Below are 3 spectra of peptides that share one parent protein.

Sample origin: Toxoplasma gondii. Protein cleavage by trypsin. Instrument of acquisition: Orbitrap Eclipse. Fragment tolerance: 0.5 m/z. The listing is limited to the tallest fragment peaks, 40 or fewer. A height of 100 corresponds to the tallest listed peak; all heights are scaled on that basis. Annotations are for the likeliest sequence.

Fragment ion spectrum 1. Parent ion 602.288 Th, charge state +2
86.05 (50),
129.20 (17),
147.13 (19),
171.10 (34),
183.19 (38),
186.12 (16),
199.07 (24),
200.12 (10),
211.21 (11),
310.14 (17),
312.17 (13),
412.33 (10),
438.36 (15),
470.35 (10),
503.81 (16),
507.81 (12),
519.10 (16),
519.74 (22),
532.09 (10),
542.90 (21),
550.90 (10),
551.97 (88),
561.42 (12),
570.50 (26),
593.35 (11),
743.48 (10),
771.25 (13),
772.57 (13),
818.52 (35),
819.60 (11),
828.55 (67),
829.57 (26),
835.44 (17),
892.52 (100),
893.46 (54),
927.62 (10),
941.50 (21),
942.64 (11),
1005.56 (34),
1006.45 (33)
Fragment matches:
ion	m/z
y(1) +K	147.13
y(2) +Y	310.14
y(4) +GA	438.36
y(7) +SYM[Oxidation]	835.44
y(8) +G	892.52
y(9) +I	1005.56
y(10) 2+ +P	551.97
b(2) +TP	199.07
b(3) +I	312.17
y(1)-H2O	129.20
a(2)	171.10
precursor-H2O 2+	593.35
imm L/I	86.05
y(8) isotope	893.46
Rank 1: TPIGSYM[Oxidation]GAYK (secure)

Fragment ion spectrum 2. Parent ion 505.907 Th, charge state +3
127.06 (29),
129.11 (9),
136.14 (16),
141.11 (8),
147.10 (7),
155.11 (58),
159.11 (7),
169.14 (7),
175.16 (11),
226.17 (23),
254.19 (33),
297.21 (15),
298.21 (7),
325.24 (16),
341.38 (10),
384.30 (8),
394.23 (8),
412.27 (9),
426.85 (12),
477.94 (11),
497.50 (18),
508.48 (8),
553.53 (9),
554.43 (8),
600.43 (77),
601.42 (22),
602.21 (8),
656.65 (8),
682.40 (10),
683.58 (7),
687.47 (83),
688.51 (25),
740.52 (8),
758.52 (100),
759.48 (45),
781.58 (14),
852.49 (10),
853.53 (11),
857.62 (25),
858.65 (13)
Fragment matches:
ion	m/z
y(1) +R	175.16
y(5)	682.40
y(6) +V	781.58
y(7) +A	852.49
y(7) 2+	426.85
y(8) 2+ +Y	508.48
b(2)-H2O	169.14
b(3)-H2O	297.21
b(4)-H2O	412.27
a(2)	159.11
imm Y	136.14
Rank 1: ADQDAYAVESYKR (secure)

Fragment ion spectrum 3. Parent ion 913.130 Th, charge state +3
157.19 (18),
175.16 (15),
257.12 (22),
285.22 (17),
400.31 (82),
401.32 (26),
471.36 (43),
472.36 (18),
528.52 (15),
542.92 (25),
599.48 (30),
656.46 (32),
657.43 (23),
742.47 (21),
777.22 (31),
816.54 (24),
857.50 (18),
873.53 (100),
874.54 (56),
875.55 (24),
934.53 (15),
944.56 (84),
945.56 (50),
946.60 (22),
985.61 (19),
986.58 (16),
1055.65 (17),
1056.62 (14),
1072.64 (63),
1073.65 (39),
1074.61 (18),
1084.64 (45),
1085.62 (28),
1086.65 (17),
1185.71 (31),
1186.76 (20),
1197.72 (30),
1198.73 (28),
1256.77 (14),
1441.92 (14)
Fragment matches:
ion	m/z
y(1) +R	175.16
y(3) +PQ	400.31
y(4) +A	471.36
y(5) +Q	599.48
y(6) +G	656.46
y(7) +C[Carbamidomethyl]	816.54
y(8) +G	873.53
y(9) +A	944.56
y(10) +Q	1072.64
y(11) +L	1185.71
y(12) +A	1256.77
y(14) +GQ	1441.92
b(8)	742.47
b(9) +D	857.50
b(10) +Q	985.61
b(11) +V	1084.64
b(11) 2+	542.92
b(12) +I	1197.72
b(16) 2+	777.22
y(1)-H2O	157.19
y(2)-H2O	285.22
y(10)-NH3	1055.65
y(3) isotope	401.32
y(4) isotope	472.36
y(8) isotope	874.54
y(9) isotope	945.56
y(10)-NH3 isotope	1056.62
y(10) isotope	1073.65
b(11) isotope	1085.62
y(11) isotope	1186.76
b(12) isotope	1198.73
Rank 1: AGIEGSQVDQVIVGQALQAGC[Carbamidomethyl]GQAPQR (secure)

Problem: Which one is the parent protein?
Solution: Acetyl-CoA acetyltransferase (TGME49_301120, A0A125YTZ3).

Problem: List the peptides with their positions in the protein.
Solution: TPIGSYMGAYK (31-41), AGIEGSQVDQVIVGQALQAGCGQAPQR (60-86), ADQDAYAVESYKR (193-205).

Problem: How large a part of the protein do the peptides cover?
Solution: Coverage = 51/413 residues = 12%.